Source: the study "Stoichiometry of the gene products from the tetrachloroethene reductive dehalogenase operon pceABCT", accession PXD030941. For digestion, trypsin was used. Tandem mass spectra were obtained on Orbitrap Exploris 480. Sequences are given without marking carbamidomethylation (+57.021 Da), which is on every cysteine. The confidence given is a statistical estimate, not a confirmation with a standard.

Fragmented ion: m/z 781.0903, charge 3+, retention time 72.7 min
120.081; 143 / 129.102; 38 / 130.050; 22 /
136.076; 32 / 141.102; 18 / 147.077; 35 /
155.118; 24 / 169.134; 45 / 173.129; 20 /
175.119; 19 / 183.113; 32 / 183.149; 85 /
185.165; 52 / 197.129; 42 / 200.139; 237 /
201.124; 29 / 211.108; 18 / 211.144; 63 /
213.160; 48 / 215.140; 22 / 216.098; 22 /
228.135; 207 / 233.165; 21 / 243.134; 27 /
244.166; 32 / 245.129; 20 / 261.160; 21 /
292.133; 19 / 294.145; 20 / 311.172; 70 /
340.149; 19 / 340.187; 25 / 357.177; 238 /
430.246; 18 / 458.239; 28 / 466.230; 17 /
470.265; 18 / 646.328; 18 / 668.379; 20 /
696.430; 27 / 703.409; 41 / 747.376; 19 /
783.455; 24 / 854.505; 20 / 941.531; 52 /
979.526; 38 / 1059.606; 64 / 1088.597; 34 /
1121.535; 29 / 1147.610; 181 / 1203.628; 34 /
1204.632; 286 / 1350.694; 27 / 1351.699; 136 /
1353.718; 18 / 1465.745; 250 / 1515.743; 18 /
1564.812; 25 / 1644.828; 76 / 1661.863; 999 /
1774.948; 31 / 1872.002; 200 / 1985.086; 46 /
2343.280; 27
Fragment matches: y6 703.409, y8 979.526, y10 1147.610, y11 1204.632, y12 1351.699, y13 1465.745, y14 1564.812, y15 1661.863, y16 1774.948, y17 1872.002, y18 1985.086, b2 228.135, b3 357.177, b4 470.265, y1-18 129.102, y15-17 1644.828, b2-17 211.108, b3-17 340.149, a2 200.139, int PV-28 169.134, int IP-28 183.149, int PV 197.129, int IP 211.144, int TI 215.140, int IE 243.134, int PVN 311.172, int EIP 340.187, int PVNF 458.239, int PIPVNF 668.379, imm(F) 120.081
Sequence: NIEIPIPVNFGPAFEGETIRK (confidence 99%)
Modified residues: none | Elemental formula: C108H169N27O31 | Monoisotopic mass: 2340.2478 Da | Precursor mass error: +0.6 ppm | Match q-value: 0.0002 | Order taken from the database: N1-I2, P12-A13, F14-E15, G16-K21